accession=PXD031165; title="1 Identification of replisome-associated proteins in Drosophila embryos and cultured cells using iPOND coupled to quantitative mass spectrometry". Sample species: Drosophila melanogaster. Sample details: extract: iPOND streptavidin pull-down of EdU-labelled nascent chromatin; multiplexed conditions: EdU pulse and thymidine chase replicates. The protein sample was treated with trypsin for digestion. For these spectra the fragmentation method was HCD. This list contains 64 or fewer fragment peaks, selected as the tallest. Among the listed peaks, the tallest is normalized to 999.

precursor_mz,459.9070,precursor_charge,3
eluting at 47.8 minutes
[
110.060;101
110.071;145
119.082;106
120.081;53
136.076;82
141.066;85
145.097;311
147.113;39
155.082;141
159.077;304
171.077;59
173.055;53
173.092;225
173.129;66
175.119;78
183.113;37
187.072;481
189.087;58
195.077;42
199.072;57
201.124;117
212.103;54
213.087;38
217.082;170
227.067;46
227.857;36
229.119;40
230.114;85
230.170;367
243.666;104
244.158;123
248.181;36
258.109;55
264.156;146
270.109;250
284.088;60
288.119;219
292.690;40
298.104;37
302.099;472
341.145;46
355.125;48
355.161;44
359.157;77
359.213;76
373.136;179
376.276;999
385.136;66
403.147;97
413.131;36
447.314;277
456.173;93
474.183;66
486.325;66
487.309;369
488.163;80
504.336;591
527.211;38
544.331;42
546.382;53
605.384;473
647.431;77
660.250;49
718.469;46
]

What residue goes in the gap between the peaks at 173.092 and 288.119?
The spacing comes out at 115.027. That corresponds to aspartate (D), residue mass 115.027.

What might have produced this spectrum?
ATDADADITQK(+229.16) (99%)

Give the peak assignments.
145.097 = a2 | 155.082 = b2-18 | 159.077 = int DA-28 | 173.092 = b2 | 187.072 = int DA | 189.087 = int TD-28 | 199.072 = int TD-18 | 201.124 = int DI-28 | 212.103 = int TQ-18 | 217.082 = int TD | 229.119 = int DI | 230.114 = int TQ | 230.170 = cleaved tag | 244.158 = y2-17(2+) | 258.109 = int ADA | 270.109 = b3-18 | 288.119 = b3 | 302.099 = int DAD | 341.145 = b4-18 | 359.157 = b4 | 373.136 = int DADA | 376.276 = y1 | 403.147 = int TDAD | 456.173 = b5-18 | 474.183 = b5 | 486.325 = y2-18 | 487.309 = y2-17 | 504.336 = y2 | 527.211 = b6-18 | 605.384 = y3 | 660.250 = b7 | 718.469 = y4